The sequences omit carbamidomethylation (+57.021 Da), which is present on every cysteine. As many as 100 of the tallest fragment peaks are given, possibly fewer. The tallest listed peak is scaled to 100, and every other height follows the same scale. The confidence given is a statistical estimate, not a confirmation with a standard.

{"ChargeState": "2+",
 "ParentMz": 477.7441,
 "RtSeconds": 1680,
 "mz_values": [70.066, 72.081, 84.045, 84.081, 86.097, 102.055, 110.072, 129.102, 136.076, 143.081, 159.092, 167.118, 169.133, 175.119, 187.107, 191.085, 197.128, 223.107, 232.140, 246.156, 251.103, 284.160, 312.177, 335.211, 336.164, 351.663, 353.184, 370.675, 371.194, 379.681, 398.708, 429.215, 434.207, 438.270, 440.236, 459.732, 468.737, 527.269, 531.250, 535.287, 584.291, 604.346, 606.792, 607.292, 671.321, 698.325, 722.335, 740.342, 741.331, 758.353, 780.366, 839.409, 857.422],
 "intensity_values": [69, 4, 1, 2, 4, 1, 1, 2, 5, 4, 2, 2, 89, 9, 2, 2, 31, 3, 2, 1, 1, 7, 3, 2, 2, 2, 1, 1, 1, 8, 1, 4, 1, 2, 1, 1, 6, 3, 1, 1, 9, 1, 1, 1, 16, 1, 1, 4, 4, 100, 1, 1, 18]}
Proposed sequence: PVSSGSQHR
Probability correct: 99%
Formula: C38H63N15O14; Monoisotopic mass: 953.4679 Da; Cleavages seen: 8 of 8; Organism: Homo sapiens
Labelled peaks:
* 175.119 = y1
* 312.177 = y2
* 440.236 = y3
* 527.269 = y4
* 584.291 = y5
* 671.321 = y6
* 336.164 = y6^2+
* 758.353 = y7
* 379.681 = y7^2+
* 857.422 = y8
* 429.215 = y8^2+
* 197.128 = b2
* 284.160 = b3
* 371.194 = b4
* 780.366 = b8
* 740.342 = y7-18
* 741.331 = y7-17
* 370.675 = y7-18^2+
* 839.409 = y8-18
* 353.184 = b4-18
* 169.133 = a2
* 468.737 = p-18^2+
* 187.107 = int. VS
* 70.066 = imm P
* 72.081 = imm V
* 84.045 = imm Q-17
* 110.072 = imm H

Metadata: Material from Homo sapiens was analysed. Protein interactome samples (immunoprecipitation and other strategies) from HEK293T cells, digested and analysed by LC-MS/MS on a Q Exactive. Conditions of this sample: strain: HEK293T; material: cells. MS2 fragmentation method: HCD.